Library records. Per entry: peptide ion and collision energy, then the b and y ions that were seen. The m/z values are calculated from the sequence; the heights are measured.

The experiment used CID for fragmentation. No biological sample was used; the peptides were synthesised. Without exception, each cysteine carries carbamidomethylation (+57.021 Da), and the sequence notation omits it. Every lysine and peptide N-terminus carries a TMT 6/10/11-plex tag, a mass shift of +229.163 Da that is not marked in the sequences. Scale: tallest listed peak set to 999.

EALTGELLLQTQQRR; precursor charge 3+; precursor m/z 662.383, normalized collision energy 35
230.143[333] y3^2
331.220[102] y2
344.696[77] y5^2
359.213[154] b1
408.725[51] y6^2
430.250[154] b2
459.279[51] y3
465.267[77] y7^2
521.809[128] y8^2
543.334[154] b3
578.352[794] y9^2
587.337[51] y4
644.382[871] b4
671.383[205] y11^2
688.385[77] y5
701.403[179] b5
721.907[128] y12^2
778.449[205] y13^2
813.968[640] y14^2
816.443[154] y6
830.446[999] b6
906.015[307] b14^2
929.528[154] y7
943.530[435] b7
1042.612[26] y8
1056.614[179] b8
1169.698[154] b9

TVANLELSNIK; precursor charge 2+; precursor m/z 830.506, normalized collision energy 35
331.218[400] b1
376.276[733] y1
402.263[122] y5^2
430.286[522] b2
489.360[333] y2
501.323[488] b3
603.403[455] y3
615.366[633] b4
690.435[899] y4
728.450[688] b5
803.519[999] y5
857.493[899] b6
932.561[710] y6
970.577[555] b7
1045.646[400] y7
1057.609[266] b8
1159.688[433] y8
1171.652[322] b9
1230.725[621] y9
1284.736[455] b10
1329.794[311] y10

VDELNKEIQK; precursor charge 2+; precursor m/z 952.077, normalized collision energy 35
329.239[50] b1
376.276[200] y1
444.266[470] b2
504.334[210] y2
552.363[20] y5^2
573.308[200] b3
609.385[80] y6^2
617.418[310] y3
643.871[120] b7^2
665.927[210] y7^2
686.392[160] b4
700.414[40] b8^2
730.448[999] y8^2
746.461[160] y4
764.443[170] b9^2
787.961[210] y9^2
800.435[130] b5
1103.719[200] y5
1157.693[170] b6
1217.762[180] y6
1286.736[549] b7
1330.846[180] y7
1399.820[280] b8
1459.888[360] y8
1527.878[330] b9
1574.915[160] y9

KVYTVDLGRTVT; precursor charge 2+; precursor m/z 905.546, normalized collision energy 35
476.283[20] y4
533.304[20] y5
582.855[140] b6^2
587.428[140] b1
639.397[30] b7^2
646.388[839] y6
667.908[30] b8^2
686.497[70] b2
745.958[170] b9^2
761.415[40] y7
796.482[60] b10^2
846.016[230] b11^2
849.560[60] b3
860.484[20] y8
950.608[40] b4
961.531[30] y9
1049.676[50] b5
1124.595[60] y10
1164.703[999] b6
1223.663[80] y11
1277.787[30] b7
1334.808[20] b8

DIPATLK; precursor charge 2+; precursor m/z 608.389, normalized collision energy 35
345.197[569] b1
376.276[130] y1
458.281[460] b2
489.360[70] y2
555.334[20] b3
590.407[80] y3
626.371[40] b4
661.445[50] y4
727.419[50] b5
758.497[999] y5
840.503[50] b6
871.581[170] y6

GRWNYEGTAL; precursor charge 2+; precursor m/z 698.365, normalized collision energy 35
287.192[10] b1
443.293[50] b2
453.743[30] b5^2
518.264[400] b6^2
546.775[90] b7^2
597.299[999] b8^2
629.372[20] b3
632.817[529] b9^2
653.314[10] y6
743.415[60] b4
906.478[50] b5
1035.521[100] b6
1092.542[70] b7
1109.537[20] y9
1193.590[50] b8
1264.627[20] b9

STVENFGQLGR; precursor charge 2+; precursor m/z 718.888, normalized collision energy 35
232.140[30] y2
317.202[200] b1
345.224[60] y3
396.212[20] y7^2
418.250[320] b2
473.283[170] y4
510.267[10] y9^2
517.318[390] b3
530.305[280] y5
646.361[959] b4
677.373[320] y6
760.404[609] b5
791.416[999] y7
907.472[370] b6
920.458[609] y8
964.494[290] b7
1019.527[450] y9
1092.552[619] b8
1120.575[569] y10
1205.636[180] b9
1262.658[320] b10

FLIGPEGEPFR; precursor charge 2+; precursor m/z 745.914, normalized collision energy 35
377.239[460] b1
419.240[669] y3
490.323[769] b2
548.283[20] y4
603.407[799] b3
605.304[669] y5
660.428[330] b4
734.347[10] y6
831.400[290] y7
886.524[470] b6
888.421[999] y8
943.545[60] b7
1001.505[559] y9
1072.588[939] b8
1114.589[430] y10
1316.709[90] b10

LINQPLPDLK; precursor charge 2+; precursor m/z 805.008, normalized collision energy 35
343.254[230] b1
376.276[140] y1
456.338[230] b2
489.360[999] y2
570.381[230] b3
604.387[30] y3
698.440[699] b4
701.440[569] y4
814.524[40] y5
908.577[350] b6
911.576[839] y6
1039.635[20] y7
1120.656[759] b8
1153.678[270] y8
1233.740[80] b9
1266.762[140] y9

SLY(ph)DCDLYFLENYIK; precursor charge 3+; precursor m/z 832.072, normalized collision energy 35
245.184[62] y2^2
376.276[905] y1
383.737[31] y4^2
489.360[999] y2
504.800[125] y6^2
578.334[125] y7^2
652.423[281] y3
659.866[125] y8^2
673.316[62] b3
716.408[125] y9^2
766.466[937] y4
773.921[125] y10^2
788.343[281] b4
895.509[219] y5
911.450[31] y12^2
1008.593[125] y6
1032.965[62] y13^2
1063.401[187] b6
1089.507[62] y14^2
1155.661[62] y7
1176.485[343] b7
1339.548[343] b8
1486.616[125] b9

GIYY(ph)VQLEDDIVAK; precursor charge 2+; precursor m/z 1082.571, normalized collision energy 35
376.276[170] y1
400.276[80] b2
447.313[180] y2
546.381[100] y3
563.339[80] b3
630.356[10] y9^2
659.465[260] y4
679.890[10] y10^2
774.492[300] y5
801.405[30] y11^2
806.369[160] b4
882.937[20] y12^2
889.519[190] y6
905.437[220] b5
939.479[40] y13^2
1018.562[470] y7
1033.496[999] b6
1131.646[140] y8
1146.580[160] b7
1259.704[120] y9
1275.622[150] b8
1358.773[110] y10
1390.649[250] b9
1505.676[240] b10
1601.802[70] y11
1618.760[90] b11
1717.829[120] b12
1764.866[80] y12
1788.866[80] b13
1877.950[10] y13